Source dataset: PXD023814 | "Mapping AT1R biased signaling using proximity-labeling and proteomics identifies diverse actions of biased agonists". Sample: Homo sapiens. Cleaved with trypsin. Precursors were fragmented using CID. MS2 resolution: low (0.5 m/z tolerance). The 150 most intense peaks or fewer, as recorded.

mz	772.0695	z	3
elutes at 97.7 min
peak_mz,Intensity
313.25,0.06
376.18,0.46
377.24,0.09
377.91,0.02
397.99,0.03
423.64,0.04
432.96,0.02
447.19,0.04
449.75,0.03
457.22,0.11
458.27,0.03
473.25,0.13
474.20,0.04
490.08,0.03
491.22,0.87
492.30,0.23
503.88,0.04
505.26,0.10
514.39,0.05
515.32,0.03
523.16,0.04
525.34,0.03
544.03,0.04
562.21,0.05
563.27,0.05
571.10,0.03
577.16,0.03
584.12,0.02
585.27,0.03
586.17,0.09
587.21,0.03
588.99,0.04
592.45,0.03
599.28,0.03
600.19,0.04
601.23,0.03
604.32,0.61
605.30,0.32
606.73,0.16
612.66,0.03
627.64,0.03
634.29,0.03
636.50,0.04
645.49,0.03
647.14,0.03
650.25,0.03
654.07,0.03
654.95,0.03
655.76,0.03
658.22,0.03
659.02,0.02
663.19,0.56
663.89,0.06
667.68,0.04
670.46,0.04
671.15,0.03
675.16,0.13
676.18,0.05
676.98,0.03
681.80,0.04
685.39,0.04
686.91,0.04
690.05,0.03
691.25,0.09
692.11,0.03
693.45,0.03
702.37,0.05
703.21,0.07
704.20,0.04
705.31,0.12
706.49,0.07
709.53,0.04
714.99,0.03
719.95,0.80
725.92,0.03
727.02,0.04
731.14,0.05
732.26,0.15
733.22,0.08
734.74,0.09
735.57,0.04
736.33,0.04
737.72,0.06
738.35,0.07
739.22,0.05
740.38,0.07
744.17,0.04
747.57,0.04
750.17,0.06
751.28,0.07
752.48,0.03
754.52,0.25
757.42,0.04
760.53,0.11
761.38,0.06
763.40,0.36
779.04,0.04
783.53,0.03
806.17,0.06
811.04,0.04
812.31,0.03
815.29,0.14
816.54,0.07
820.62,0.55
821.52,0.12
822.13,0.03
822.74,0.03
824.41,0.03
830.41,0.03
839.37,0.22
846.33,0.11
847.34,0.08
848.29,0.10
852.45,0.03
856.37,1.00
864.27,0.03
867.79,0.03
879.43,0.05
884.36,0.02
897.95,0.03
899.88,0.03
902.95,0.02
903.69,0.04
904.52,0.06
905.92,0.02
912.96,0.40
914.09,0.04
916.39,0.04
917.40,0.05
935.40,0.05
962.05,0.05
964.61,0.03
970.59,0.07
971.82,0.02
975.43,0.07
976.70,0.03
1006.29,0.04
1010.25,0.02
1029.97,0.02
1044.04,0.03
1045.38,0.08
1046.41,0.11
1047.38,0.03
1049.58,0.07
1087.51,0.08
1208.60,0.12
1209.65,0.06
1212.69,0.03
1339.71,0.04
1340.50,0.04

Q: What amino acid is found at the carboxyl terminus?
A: The residue is lysine (K).

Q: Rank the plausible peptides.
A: {"(+229.16)-PMMIITEYMENGALDK(+229.16)": "almost certain, 99%"}

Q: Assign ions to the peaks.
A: y1 (376.18), y1 isotope (377.24), y2-H2O (473.25), y2 (491.22), y2 isotope (492.30), y3-H2O (586.17), y3 (604.32), y3 isotope (605.30), y4 (675.16), y4 isotope (676.18), y10-NH3²⁺ or y10-H2O²⁺ (691.25), b4 (702.37), y5 (732.26), y5 isotope (733.22), b10²⁺ (734.74), b5 (815.29), b12²⁺ (820.62), y6 (846.33), y6 isotope (847.34), b13²⁺ (856.37), b6 (916.39), y7 (975.43), b7 (1045.38), b8 (1208.60), b8 isotope (1209.65)

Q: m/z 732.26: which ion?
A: Peak m/z 732.26 -> y5: the last 5 residues (GALDK), charge 1+.

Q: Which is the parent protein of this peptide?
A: Ephrin type-A receptor 2 (EPHA2, P29317), residues 687 to 702.